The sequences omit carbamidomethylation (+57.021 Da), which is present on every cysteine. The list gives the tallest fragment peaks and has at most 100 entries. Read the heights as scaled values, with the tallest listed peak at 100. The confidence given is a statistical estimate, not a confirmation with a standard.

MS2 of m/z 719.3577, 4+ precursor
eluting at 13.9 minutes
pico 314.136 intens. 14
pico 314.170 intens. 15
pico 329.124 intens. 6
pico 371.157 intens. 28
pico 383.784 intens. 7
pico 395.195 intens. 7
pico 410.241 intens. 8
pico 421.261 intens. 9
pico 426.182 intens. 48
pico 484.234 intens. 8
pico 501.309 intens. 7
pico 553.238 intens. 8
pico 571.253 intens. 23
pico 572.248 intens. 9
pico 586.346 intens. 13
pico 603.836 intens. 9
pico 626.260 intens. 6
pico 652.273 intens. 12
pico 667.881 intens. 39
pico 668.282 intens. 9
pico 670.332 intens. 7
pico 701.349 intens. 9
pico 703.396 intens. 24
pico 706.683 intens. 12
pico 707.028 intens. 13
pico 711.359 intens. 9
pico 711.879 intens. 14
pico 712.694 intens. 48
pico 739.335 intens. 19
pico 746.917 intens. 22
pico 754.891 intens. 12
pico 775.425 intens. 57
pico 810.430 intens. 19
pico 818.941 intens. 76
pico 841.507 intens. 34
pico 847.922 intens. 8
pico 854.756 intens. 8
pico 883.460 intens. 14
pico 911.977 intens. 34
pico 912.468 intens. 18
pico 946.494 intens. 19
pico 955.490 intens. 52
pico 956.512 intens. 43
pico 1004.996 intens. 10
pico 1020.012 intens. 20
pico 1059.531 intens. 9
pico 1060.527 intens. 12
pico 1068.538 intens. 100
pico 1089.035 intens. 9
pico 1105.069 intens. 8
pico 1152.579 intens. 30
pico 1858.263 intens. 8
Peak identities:
314.136 int PES
314.170 b3
371.157 int PESG
395.195 int PAPE
426.182 int PCPA
501.309 y4
553.238 b5-18
571.253 b5
586.346 y10^2
652.273 int PCPAPE
667.881 y11^2
703.396 y12^2
712.694 y20^3
746.917 y13^2
775.425 y14^2
810.430 y15-17^2
818.941 y15^2
883.460 y16^2
911.977 y17^2
946.494 y18-18^2
955.490 y18^2
1020.012 y19^2
1059.531 y20-18^2
1068.538 y20^2
1152.579 y22^2
Assignment: EALPCPAPESGESGSAYSSILNRPTRK, high
PTMs: only the fixed ones | Elemental formula: C121H196N36O43S | Calculated monoisotopic mass: 2873.3978 Da | Mass error: +1.4 ppm | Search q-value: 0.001 | Precursor neutral mass: 2873.402 Da

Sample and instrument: Mycelial lysates of GFP-tagged strains were immunoprecipitated with GFP-trap. Co-precipitated proteins were checked by SDS-PAGE and identified by LC-MS/MS on a Q Exactive. Sample conditions: organism: Aspergillus nidulans. Protein cleavage by trypsin. Instrument: Q Exactive (fragmentation by HCD).